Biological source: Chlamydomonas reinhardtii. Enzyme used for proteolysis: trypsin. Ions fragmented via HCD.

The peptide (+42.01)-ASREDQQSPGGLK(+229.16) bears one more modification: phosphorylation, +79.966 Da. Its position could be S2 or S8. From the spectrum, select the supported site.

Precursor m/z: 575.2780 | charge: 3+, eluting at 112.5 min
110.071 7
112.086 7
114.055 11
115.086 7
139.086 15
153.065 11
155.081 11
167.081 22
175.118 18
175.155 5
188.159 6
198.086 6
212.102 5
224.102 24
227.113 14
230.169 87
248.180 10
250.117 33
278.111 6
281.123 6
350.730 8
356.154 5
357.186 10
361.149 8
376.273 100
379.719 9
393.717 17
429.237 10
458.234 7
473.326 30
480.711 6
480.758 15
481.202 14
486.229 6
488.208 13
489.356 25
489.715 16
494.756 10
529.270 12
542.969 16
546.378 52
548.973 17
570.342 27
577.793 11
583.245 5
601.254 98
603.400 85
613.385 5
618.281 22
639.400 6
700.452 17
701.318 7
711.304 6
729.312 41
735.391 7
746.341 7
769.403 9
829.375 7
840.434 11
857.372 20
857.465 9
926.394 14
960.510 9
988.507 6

Putting the modification on S8 matches b5 at 601.254, b6 at 729.312 and b7 at 857.372; putting it on S2 does not. Assigned site S8: (+42.01)-ASREDQQS(+79.97)PGGLK(+229.16).

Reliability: very high
Peak assignments: 376.273 -> y1 | 489.356 -> y2 | 546.378 -> y3 | 603.400 -> y4 | 700.452 -> y5 | 350.730 -> y5^2 | 114.055 -> b1 | 357.186 -> b3 | 486.229 -> b4 | 601.254 -> b5 | 729.312 -> b6 | 857.372 -> b7 | 583.245 -> b5-18 | 711.304 -> b6-18 | 356.154 -> b6-18^2 | 926.394 -> b8-98 | 458.234 -> a4 | 701.318 -> a6 | 829.375 -> a7 | 155.081 -> internal PG | 212.102 -> internal PGG | 488.208 -> internal SRED | 112.086 -> imm R-17 | 230.169 -> whole tag